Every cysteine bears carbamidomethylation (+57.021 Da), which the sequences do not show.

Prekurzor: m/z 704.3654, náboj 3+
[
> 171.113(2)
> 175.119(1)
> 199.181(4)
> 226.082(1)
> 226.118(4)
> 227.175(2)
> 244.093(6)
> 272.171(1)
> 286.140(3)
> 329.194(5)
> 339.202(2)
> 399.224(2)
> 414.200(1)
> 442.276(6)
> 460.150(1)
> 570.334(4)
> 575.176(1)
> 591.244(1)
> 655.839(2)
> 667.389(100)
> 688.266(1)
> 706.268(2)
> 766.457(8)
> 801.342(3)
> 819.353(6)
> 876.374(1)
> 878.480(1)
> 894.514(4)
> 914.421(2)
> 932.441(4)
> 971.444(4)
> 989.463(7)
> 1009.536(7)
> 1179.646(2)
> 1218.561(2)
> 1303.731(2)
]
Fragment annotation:
175.119	y1
272.171	y2
329.194	y3
442.276	y4
570.334	y5
667.389	y6
766.457	y7
894.514	y8
1009.536	y9
1179.646	y11
227.175	b2
819.353	b8
932.441	b9
989.463	b10
801.342	b8-H2O
914.421	b9-H2O
971.444	b10-H2O
199.181	a2
171.113	int(LG)
226.118	int(PQ)
244.093	int(DQ)
286.140	int(GLD)
339.202	int(PQL)
399.224	int(LGLD)
414.200	int(GLDQ)
What it could be:
1. ILDDGM(ox)SALGLDQVPQLGPR, 0.99
Formula: C90H151N25O31S | Theoretical neutral mass: 2110.0729 Da | From protein: Choline kinase N-terminal domain-containing protein (SMACR_12598, A0A8S8ZH43) | Location: 218-237 | Organism: Sordaria macrospora | Measured neutral mass: 2110.074 Da

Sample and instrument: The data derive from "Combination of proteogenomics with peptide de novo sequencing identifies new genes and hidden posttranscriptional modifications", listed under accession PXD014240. Derived from Sordaria macrospora. The digest was prepared with trypsin.